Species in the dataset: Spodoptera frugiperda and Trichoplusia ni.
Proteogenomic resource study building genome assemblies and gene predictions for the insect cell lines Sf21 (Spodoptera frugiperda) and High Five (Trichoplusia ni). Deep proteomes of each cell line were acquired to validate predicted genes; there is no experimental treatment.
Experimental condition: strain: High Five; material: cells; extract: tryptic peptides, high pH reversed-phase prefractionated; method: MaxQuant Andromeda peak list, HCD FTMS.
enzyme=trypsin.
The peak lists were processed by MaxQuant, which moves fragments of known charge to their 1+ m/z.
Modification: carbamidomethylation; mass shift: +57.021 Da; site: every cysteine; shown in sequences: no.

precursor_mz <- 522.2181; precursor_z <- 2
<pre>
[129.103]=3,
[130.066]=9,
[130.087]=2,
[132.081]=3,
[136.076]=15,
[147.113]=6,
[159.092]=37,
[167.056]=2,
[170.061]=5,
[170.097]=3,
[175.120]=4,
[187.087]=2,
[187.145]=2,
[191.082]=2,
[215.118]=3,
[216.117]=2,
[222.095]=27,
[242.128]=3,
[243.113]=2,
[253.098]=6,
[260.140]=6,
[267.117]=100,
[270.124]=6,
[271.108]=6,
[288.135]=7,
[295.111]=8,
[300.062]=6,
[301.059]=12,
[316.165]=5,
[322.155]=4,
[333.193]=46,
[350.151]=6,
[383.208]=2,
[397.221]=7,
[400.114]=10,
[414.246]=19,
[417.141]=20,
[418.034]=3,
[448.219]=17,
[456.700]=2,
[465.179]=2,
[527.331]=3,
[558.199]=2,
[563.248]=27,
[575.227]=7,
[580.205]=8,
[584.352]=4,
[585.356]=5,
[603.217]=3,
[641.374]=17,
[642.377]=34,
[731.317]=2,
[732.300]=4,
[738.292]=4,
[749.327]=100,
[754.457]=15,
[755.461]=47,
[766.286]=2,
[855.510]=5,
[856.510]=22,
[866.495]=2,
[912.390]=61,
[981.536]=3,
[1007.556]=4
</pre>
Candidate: MYWDDWK
Chance of being right: 99%
Also possible: nothing close
Precursor mass error: -0.2 ppm | Backbone bonds with an ion: 6 of 6 | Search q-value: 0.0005 | Measured neutral mass: 1042.422 Da | Residues whose order the peaks leave open: none
Fragment assignments: 129.103 is y1-18 | 130.087 is y1-17 | 136.076 is immonium Y | 147.113 is y1 | 159.092 is immonium W | 267.117 is a2 | 295.111 is b2 | 316.165 is y2-17 | 322.155 is internal YW-28 | 333.193 is y2 | 350.151 is internal YW | 417.141 is internal WDD | 448.219 is y3 | 456.700 is y6^2+ | 465.179 is internal YWD | 563.248 is y4 | 580.205 is internal YWDD | 603.217 is internal WDDW | 731.317 is y5-18 | 732.300 is y5-17 | 749.327 is y5 | 912.390 is y6